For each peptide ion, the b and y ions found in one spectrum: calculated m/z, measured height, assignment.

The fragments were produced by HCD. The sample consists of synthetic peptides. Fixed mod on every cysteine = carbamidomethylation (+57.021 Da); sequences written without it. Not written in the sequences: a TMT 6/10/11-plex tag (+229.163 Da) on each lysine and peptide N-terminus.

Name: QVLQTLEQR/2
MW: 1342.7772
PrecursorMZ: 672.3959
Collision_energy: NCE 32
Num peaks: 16
175.1190 46 y1
303.1775 100 y2
358.2288 66 b1
432.2201 5 y3
457.2972 45 b2
545.3042 5 y4
570.3813 34 b3
646.3519 12 y5
698.4398 36 b4
774.4105 18 y6
799.4875 39 b5
887.4945 37 y7
912.5716 26 b6
986.5629 46 y8
1041.6141 55 b7
1169.6727 15 b8

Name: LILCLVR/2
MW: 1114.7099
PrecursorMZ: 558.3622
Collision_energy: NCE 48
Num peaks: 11
175.1190 100 y1
274.1874 11 y2
343.2543 74 b1
387.2714 9 y3
456.3383 86 b2
547.3021 7 y4
569.4224 60 b3
660.3862 8 y5
729.4531 30 b4
773.4702 9 y6
842.5371 3 b5

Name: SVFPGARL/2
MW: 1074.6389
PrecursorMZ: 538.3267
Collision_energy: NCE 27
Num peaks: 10
132.1019 8 y1
317.2022 29 b1
416.2707 31 b2
472.7794 88 b7 2+
513.3143 28 y5
563.3391 100 b3
660.3918 18 b4
717.4133 19 b5
759.4512 13 y7
788.4504 19 b6

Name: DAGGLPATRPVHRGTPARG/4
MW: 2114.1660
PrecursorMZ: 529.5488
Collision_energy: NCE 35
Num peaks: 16
345.1971 3 b1
400.2303 1 y4
416.2343 1 b2
473.2557 5 b3
491.6113 2 y14 3+
501.2780 1 y5
519.9652 2 b13 3+
524.2939 4 y10 2+
529.3060 19 y15 3+
530.2772 100 b4
534.8036 1 b9 2+
558.2994 3 y6
567.3203 1 y17 3+
590.9993 4 y18 3+
628.6849 1 b17 3+
643.3613 5 b5